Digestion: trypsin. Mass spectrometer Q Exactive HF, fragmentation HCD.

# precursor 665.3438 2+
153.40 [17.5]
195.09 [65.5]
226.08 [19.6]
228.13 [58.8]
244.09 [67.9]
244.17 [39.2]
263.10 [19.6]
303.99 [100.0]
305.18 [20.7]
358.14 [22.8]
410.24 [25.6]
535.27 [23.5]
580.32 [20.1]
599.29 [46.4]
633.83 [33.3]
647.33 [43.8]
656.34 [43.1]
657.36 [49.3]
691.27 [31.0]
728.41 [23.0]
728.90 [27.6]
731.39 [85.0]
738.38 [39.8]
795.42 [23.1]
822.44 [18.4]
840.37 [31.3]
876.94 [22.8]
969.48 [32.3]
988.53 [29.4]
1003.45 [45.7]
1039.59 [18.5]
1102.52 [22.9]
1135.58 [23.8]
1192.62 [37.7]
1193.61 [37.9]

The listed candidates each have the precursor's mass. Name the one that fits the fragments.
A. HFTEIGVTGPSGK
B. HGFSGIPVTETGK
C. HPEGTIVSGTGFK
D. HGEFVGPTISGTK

B fits best. The counts of b and y ions that match are 1 for A, 9 for B, 1 for C and 4 for D.

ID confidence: 0.99
Ions assigned: 305.18 [y3]; 535.27 [y5]; 731.39 [y7]; 988.53 [y10]; 1135.58 [y11]; 1192.62 [y12]; 195.09 [b2]; 599.29 [b6]; 795.42 [b8]; 656.34 [precursor-H2O++]; 1193.61 [y12 iso1]